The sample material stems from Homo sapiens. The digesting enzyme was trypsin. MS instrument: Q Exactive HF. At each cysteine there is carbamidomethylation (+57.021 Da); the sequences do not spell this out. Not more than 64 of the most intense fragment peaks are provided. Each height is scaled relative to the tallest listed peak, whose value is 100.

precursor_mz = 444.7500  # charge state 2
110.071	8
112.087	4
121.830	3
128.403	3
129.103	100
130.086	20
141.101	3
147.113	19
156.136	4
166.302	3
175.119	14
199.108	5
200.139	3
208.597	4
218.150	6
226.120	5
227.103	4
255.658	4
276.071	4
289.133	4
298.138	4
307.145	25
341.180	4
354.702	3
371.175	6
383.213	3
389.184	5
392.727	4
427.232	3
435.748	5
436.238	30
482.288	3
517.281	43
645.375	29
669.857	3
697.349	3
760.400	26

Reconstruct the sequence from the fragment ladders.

The precursor has m/z 444.7500 and charge 2+, which gives a neutral mass of 887.485 Da.

The y-ion series, read from the C-terminus, with a start of 19.018 (water plus a proton):
y1 147.113: +128.095 = K
y2 307.145: +160.032 = C(+57.02)
y4 517.281: +210.136 = a gap that may be L/I + P (this step gives no order)
y5 645.375: +128.094 = K
y6 760.400: +115.025 = D
Going from the last y ion to the whole peptide (MH+): 128.09 = K

Partial sequence: KDK[210.136 Da]CK.

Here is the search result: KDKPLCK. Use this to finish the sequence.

210.136: PL, 210.137 by calculation
Total: 887.490 Da calculated, 887.485 Da from the precursor.

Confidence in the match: high
Peak identities:
ion	m/z
y1	147.113
y2	307.145
y4	517.281
y5	645.375
y6	760.400
y1-H2O	129.103
y1-NH3	130.086
y2-H2O	289.133
b2-H2O	226.120
b2-NH3	227.103
prec-H2O++	435.748
prec-NH3++	436.238
int(DKP)	341.180
int(PLC)	371.175